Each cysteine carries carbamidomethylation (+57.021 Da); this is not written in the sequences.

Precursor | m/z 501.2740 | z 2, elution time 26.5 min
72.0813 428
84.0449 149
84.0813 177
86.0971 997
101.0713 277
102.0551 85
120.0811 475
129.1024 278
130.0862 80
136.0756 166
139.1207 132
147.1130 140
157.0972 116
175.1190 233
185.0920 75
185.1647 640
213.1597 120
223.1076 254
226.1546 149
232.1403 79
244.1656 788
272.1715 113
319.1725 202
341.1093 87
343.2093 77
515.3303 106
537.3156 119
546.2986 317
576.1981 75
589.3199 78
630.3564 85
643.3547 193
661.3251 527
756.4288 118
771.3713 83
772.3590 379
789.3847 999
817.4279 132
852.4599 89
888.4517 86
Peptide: LVQDNLSGR - firm
Error: +3.3 ppm
Explained intensity: 57%
Cleavages seen: 7 of 8
Protein's organism: Schistosoma mansoni
Observed mass: 1000.533 Da
Order not shown by the fragments: N5-L6
Labelled peaks: 72.0813 imm. V, 84.0449 imm. Q-NH3, 86.0971 imm. L/I, 101.0713 imm. Q, 175.1190 y1, 185.1647 a2, 213.1597 b2, 232.1403 y2, 319.1725 y3, 546.2986 y5, 661.3251 y6, 771.3713 y7-H2O, 772.3590 y7-NH3, 789.3847 y7, 888.4517 y8

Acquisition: The sample derives from Schistosoma mansoni. Conditions of this sample: material: esophageal fragment; time: adult, 45 days after mouse infection. Proteins were subjected to digestion with trypsin.